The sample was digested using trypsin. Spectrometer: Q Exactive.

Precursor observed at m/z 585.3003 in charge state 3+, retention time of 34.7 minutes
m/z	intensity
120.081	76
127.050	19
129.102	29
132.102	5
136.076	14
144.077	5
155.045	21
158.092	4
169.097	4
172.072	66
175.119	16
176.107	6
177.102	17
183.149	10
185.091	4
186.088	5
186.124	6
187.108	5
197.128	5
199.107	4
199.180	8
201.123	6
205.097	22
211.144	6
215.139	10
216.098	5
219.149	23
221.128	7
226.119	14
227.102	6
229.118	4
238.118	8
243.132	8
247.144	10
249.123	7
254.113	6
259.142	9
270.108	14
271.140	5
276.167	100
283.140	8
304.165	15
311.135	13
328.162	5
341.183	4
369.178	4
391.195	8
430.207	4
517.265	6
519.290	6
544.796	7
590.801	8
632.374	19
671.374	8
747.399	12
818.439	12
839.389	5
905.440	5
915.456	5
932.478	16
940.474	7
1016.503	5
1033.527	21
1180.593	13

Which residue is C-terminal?
Residue: arginine (R).

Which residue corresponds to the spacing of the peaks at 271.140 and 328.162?
The residue matching the gap of 57.022 is glycine (G), residue mass 57.021.

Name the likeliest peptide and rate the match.
GNVGFVFTNADLKDTR - 99%

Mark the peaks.
| m/z | ion |
|---|---|
| 120.081 | immonium F |
| 144.077 | a2+ |
| 155.045 | b2-NH3+ |
| 158.092 | y1-NH3+ |
| 172.072 | b2+ |
| 175.119 | y1+ |
| 177.102 | int. GF-CO |
| 186.088 | int. NA |
| 201.123 | int. DL-CO |
| 205.097 | int. GF |
| 216.098 | int. TN |
| 219.149 | int. FV-CO |
| 221.128 | int. FT-CO |
| 229.118 | int. DL |
| 247.144 | int. FV |
| 249.123 | int. FT |
| 254.113 | b3-NH3+ |
| 259.142 | y2-NH3+ |
| 271.140 | b3+ |
| 276.167 | y2+ |
| 304.165 | int. VGF |
| 311.135 | b4-NH3+ |
| 328.162 | b4+ |
| 391.195 | y3+ |
| 517.265 | y9++ |
| 519.290 | y4+ |
| 590.801 | y10++ |
| 632.374 | y5+ |
| 747.399 | y6+ |
| 818.439 | y7+ |
| 915.456 | y8-NH3+ |
| 932.478 | y8+ |
| 1016.503 | y9-NH3+ |
| 1033.527 | y9+ |
| 1180.593 | y10+ |

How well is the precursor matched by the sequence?
Using the theoretical m/z of 585.3004, one obtains an error of -0.2 ppm.

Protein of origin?
60S acidic ribosomal protein P0 (AA0117_g6900, A0A4Q4NG78, Alternaria alternata), residues 82 to 97; the same sequence is also encoded elsewhere (other genes: 1).

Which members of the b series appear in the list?
b2, b3 and b4.

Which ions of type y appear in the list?
y1, y2, y3, y4, y5, y6, y7, y8, y9 and y10.